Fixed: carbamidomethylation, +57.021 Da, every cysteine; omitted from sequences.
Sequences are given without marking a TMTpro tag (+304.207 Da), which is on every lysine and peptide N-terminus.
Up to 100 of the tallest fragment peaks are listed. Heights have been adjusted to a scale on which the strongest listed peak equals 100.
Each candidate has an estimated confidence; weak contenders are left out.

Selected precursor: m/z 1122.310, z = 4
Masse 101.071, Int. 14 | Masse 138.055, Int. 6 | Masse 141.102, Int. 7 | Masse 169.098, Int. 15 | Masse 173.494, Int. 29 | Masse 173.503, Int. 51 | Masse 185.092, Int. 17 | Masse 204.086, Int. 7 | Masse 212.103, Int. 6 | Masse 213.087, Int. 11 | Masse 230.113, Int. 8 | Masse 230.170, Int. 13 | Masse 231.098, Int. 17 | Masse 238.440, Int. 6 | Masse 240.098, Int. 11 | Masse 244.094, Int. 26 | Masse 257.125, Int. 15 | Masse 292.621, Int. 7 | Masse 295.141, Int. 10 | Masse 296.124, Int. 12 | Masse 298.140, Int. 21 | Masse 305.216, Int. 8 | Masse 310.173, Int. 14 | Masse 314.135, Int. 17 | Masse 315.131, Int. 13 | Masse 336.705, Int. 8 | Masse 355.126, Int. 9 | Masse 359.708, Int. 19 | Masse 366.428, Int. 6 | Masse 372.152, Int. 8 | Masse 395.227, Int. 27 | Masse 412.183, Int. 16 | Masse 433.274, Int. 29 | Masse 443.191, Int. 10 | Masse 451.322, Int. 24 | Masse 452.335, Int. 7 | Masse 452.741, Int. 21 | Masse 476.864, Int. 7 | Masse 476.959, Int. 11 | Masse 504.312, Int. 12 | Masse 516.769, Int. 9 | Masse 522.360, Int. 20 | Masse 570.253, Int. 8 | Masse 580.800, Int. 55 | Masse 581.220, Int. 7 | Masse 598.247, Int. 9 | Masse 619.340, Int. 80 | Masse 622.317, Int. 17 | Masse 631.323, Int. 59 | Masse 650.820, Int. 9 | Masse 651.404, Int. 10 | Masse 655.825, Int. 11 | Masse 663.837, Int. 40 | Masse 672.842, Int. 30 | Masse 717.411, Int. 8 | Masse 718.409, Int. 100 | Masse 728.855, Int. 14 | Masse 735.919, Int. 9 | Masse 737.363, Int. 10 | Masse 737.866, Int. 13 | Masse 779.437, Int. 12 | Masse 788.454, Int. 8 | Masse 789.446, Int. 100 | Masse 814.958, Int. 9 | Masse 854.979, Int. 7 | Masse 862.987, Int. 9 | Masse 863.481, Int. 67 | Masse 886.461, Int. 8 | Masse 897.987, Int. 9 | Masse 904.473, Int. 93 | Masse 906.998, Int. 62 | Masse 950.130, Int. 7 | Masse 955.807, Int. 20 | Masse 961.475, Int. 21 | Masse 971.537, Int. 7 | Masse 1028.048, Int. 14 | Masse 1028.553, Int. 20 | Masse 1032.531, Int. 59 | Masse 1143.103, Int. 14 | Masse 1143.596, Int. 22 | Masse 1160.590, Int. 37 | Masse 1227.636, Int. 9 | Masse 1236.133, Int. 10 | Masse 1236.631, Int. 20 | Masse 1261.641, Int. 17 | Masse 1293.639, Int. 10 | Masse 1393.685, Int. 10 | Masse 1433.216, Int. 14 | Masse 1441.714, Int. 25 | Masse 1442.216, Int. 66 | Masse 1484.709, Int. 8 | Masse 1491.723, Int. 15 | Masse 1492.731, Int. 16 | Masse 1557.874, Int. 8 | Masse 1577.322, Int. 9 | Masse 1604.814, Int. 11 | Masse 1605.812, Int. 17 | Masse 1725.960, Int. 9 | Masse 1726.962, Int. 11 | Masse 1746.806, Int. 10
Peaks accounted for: 101.07 -> imm Q; 141.10 -> internal PA-CO; 169.10 -> internal PA; 185.09 -> internal SP; 212.10 -> internal QT-H2O; 213.09 -> internal TE-H2O; 230.11 -> internal QT; 231.10 -> internal TE; 244.09 -> internal DQ; 257.13 -> internal QQ; 298.14 -> internal PAE; 305.22 -> tag ion; 315.13 -> internal ADQ; 372.15 -> internal DQQ; 412.18 -> internal PAEN; 433.27 -> b1+; 443.19 -> internal ADQQ; 451.32 -> y1+; 504.31 -> b2+; 522.36 -> y2+; 598.25 -> internal PAENGE; 619.34 -> b3+; 651.40 -> y3+; 718.41 -> b4+; 735.92 -> y7++; 779.44 -> y8++; 789.45 -> b5+; 814.96 -> y9++; 863.48 -> y10++; 886.46 -> b6-H2O+; 897.99 -> y11-H2O++; 904.47 -> b6+; 907.00 -> y11++; 961.48 -> y21+++; 1028.05 -> y13++; 1028.55 -> y13++ iso1; 1032.53 -> b7+; 1143.10 -> y15++; 1143.60 -> y15++ iso1; 1160.59 -> b8+; 1236.13 -> y17++; 1236.63 -> y17++ iso1; 1261.64 -> b9+; 1433.22 -> y21-NH3++; 1441.71 -> y21++; 1442.22 -> y21++ iso1; 1491.72 -> b11+; 1492.73 -> b11+ iso1; 1557.87 -> y8+; 1604.81 -> b12+; 1605.81 -> b12+ iso1; 1725.96 -> y10+; 1726.96 -> y10+ iso1
Sequences that fit:
1. QADVADQQTTELPAENGETENQSPASEEEKEAK (99%)
Modified residues: only the fixed ones
Molecular formula: C168[13C]21H304N44[15N]6O74
Monoisotopic mass: 4485.2089 Da
Backbone bonds with an ion: 22 of 32
From protein: Non-histone chromosomal protein HMG-14 (Hmgn1, P18608)

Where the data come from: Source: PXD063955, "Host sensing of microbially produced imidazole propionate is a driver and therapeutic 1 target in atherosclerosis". The sample material stems from Mus musculus. The protease here was trypsin. MS/MS on Orbitrap Fusion, fragmentation by HCD.